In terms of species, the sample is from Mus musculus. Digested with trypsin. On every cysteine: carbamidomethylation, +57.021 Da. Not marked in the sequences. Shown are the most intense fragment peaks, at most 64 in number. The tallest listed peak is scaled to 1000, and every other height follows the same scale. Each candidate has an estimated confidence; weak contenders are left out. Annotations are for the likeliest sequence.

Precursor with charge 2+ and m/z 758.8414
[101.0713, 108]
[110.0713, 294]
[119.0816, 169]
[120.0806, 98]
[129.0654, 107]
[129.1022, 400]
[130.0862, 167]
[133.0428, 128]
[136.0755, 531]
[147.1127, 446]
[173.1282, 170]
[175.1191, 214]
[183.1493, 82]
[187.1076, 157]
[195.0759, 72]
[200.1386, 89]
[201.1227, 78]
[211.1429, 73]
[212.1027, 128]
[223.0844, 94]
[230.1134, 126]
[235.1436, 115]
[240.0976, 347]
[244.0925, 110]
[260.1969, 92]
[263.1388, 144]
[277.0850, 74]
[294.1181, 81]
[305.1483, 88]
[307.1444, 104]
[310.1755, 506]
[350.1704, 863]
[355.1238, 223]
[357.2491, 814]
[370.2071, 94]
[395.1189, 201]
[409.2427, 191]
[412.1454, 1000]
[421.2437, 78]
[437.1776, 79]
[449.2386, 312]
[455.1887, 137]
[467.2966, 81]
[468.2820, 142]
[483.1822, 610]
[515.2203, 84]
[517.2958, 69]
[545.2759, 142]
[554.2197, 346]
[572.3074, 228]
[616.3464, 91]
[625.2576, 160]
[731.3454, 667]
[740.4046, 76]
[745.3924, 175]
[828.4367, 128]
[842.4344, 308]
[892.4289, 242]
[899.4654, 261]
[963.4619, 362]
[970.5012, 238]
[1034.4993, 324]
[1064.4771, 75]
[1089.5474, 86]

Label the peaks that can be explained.
147.11 -> y1, 260.20 -> y2, 357.25 -> y3, 616.35 -> y5, 745.39 -> y6, 892.43 -> y7, 963.46 -> y8, 1034.50 -> y9, 240.10 -> b2, 355.12 -> b3, 412.15 -> b4, 483.18 -> b5, 554.22 -> b6, 625.26 -> b7, 129.10 -> y1-H2O, 130.09 -> y1-NH3, 467.30 -> y4-H2O, 468.28 -> y4-NH3, 899.47 -> y8-CH4SO, 970.50 -> y9-CH4SO, 395.12 -> b4-NH3, 212.10 -> a2, 455.19 -> a5, 129.07 -> int GA, 183.15 -> int PL-CO, 211.14 -> int PL, 244.09 -> int QD, 277.09 -> int M(+15.99)E, 101.07 -> immonium Q

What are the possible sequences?
(-17.03)-QQDGAAAM(+15.99)EMQPLK (prob. 0.99)